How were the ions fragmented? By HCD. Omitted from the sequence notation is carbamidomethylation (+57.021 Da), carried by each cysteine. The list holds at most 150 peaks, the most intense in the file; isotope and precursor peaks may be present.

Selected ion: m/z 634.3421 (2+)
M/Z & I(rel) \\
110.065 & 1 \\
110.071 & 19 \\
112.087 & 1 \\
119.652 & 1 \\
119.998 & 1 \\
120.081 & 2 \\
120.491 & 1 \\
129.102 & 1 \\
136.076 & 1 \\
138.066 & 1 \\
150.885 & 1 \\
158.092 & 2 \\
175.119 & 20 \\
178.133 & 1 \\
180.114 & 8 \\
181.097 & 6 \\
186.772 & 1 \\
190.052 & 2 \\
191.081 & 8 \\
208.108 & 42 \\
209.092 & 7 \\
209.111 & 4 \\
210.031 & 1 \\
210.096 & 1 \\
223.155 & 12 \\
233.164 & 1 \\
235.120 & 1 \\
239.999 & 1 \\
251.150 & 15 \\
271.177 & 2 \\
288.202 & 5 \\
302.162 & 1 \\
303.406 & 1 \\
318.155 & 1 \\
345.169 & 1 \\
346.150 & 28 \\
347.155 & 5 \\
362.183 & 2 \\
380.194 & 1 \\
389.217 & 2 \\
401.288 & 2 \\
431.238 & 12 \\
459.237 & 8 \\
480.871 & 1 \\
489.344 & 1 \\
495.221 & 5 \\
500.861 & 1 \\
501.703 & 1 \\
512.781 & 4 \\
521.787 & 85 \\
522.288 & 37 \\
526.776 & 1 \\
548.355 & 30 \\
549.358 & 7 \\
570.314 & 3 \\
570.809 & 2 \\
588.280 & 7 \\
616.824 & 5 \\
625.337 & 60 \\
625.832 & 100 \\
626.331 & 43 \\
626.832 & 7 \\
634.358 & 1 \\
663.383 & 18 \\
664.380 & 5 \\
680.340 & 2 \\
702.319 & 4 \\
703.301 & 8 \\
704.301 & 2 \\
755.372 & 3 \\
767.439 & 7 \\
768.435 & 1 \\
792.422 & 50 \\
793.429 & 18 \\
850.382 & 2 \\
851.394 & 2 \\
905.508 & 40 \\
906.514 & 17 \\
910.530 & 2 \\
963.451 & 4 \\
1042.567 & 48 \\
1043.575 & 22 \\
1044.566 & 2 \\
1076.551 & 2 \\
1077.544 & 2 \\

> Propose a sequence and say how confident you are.
QPHLEDFLLR
Confidence in the match: near certain, 99%

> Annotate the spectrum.
110.071	H immonium
112.087	R-NH3 immonium
120.081	F immonium
158.092	y1-NH3
175.119	y1
208.108	b2-H2O
209.092	b2-NH3
209.111	b2-H2O M+1
210.096	b2-NH3 M+1
223.155	int. HL-CO
235.120	int. PH
251.150	int. HL
271.177	y2-NH3
288.202	y2
345.169	b3-H2O
346.150	b3-NH3
347.155	b3-NH3 M+1
362.183	int. HLE-H2O
380.194	int. HLE
401.288	y3
459.237	b4-NH3
495.221	int. HLED
512.781	y8-H2O++
521.787	y8++
522.288	y8++ M+1
548.355	y4
549.358	y4 M+1
570.314	y9++
588.280	b5-NH3
625.337	p-H2O++
625.832	p-NH3++
626.331	p-NH3++ M+1
626.832	p-NH3++ M+2
663.383	y5
702.319	b6-H2O
703.301	b6-NH3
704.301	b6-NH3 M+1
792.422	y6
793.429	y6 M+1
905.508	y7
906.514	y7 M+1
963.451	b8-NH3
1042.567	y8
1043.575	y8 M+1

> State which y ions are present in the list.
y1, y2, y3, y4, y5, y6, y7, y8 and y9.

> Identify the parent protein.
Gamma-tubulin complex component 6 (TUBGCP6, Q96RT7), residues 1800 to 1809.

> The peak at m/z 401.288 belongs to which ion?
At m/z 401.288: y3, corresponding to the last 3 residues (LLR), charge 1+.